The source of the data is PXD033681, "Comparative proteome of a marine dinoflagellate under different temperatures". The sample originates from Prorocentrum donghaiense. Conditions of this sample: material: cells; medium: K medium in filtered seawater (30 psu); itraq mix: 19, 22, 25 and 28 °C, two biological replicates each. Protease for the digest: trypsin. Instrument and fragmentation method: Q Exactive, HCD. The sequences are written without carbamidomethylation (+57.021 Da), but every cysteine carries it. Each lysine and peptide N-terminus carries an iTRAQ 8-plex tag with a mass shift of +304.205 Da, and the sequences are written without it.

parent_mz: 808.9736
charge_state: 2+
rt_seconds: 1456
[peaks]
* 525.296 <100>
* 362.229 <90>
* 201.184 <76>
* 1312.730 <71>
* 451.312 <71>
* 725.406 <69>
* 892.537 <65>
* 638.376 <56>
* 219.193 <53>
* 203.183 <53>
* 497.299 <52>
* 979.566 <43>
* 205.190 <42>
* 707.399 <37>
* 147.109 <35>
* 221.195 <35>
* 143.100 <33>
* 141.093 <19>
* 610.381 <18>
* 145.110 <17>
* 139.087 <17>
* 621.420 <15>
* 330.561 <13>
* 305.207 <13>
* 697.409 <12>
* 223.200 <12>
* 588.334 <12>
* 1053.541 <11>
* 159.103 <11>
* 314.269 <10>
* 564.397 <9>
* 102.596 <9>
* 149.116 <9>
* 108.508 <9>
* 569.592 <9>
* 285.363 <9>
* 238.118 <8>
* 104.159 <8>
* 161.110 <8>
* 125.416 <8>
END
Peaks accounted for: 525.30 b2; 362.23 b1; 451.31 y1; 725.41 b4; 892.54 y6; 638.38 b3; 497.30 a2; 979.57 y7; 707.40 b4-H2O; 610.38 a3; 621.42 y3; 305.21 intact tag; 697.41 a4; 1053.54 b8; 564.40 y2
Shortlist:
1. GYLSPSSGLK: 0.99
Mods: only the fixed ones
Molecular formula: C59[13C]14H121N17[15N]2O21
Monoisotopic mass: 1615.9395 Da
Intensity explained: 53%
Backbone bonds with an ion: 7 of 9
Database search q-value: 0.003
Observed mass: 1615.933 Da
Order not shown by the fragments: P5-S7